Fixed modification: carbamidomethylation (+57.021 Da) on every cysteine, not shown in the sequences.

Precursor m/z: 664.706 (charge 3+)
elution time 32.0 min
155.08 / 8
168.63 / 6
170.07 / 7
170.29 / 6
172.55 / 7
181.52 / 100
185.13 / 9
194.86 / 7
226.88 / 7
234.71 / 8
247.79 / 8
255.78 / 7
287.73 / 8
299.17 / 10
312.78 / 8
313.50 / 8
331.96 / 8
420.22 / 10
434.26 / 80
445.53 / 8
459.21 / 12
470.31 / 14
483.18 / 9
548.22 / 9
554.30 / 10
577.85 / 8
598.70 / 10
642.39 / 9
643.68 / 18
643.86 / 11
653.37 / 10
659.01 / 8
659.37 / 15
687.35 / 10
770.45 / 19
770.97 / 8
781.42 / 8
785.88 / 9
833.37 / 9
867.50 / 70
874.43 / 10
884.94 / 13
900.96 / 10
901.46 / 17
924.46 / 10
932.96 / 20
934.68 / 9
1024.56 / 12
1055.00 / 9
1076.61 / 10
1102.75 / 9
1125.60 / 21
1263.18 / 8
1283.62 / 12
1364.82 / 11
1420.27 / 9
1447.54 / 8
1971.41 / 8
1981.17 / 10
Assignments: y4 (470.31) | y6 +AT (642.39) | y8 +GA (770.45) | y9 +P (867.50) | y9^2 (434.26) | b2 +LA (185.13) | b3 +N (299.17) | b10 (1024.56) | b11 +T (1125.60) | y14-18^2 (643.86) | b11-18^2 (554.30)
Possible identities:
  LANFNKPPAATPGAATPVVR: 0.90
Modifications: none
Matched intensity: 33%
Backbone bonds with an ion: 7 of 19
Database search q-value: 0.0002
Source protein: Phosphodiesterase (CHLRE_02g143400v5, A0A2K3E402)
Taxon: Chlamydomonas reinhardtii
Order not shown by the fragments: L1-A2, F4-A10, G13-A14, A15-T16, P17-R20

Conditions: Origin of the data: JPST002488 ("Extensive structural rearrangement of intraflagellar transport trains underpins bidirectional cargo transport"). Sampled organism(s): Chlamydomonas reinhardtii. The sample: strain: CC-4422 (dhc1b-3, mt+); genotype: dhc1b-3 temperature-sensitive dynein-2 heavy chain mutant; material: cilia; treatment: 34 °C for 10 hours, in situ DSSO cross-linking; medium: Tris-acetate-phosphate (TAP); extract: DSSO cross-linked peptides, size exclusion chromatography fraction; fraction: SEC C4. Enzyme: trypsin. The data come from Orbitrap Eclipse.